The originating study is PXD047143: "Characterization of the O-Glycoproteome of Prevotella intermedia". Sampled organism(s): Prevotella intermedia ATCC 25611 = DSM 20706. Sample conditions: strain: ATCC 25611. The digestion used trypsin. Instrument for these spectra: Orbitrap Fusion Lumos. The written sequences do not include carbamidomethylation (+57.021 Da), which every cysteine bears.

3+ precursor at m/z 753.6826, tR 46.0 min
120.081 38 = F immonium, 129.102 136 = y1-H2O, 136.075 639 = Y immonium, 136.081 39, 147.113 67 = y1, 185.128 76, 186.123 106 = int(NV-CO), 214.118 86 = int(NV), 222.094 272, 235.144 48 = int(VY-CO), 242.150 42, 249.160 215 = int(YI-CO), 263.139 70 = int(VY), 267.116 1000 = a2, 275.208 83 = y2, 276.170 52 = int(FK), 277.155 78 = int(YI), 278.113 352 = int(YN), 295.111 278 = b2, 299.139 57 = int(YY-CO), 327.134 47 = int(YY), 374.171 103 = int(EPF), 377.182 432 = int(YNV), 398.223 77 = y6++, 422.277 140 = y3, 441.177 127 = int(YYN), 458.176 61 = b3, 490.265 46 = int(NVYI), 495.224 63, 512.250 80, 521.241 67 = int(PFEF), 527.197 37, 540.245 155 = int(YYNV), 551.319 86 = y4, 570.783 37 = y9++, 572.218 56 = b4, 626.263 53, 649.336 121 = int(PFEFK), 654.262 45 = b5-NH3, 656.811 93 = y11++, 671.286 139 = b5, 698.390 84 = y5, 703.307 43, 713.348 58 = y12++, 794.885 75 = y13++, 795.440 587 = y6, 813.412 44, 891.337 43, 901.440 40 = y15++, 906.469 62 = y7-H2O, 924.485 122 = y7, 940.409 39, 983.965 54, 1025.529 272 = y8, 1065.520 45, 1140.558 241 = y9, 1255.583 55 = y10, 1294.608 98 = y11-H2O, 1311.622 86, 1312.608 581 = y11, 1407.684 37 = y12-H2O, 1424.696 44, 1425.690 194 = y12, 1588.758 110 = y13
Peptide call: MYYNVYIGDN(deam)TEPFEFKK (prob. 99%)
Mods: deamidation on N10
Theoretical neutral mass: 2258.0242 Da
Error: +0.8 ppm
Explained intensity: 88%
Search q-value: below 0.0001
Observed mass: 2258.026 Da
Stretches of unproven order: M1-Y2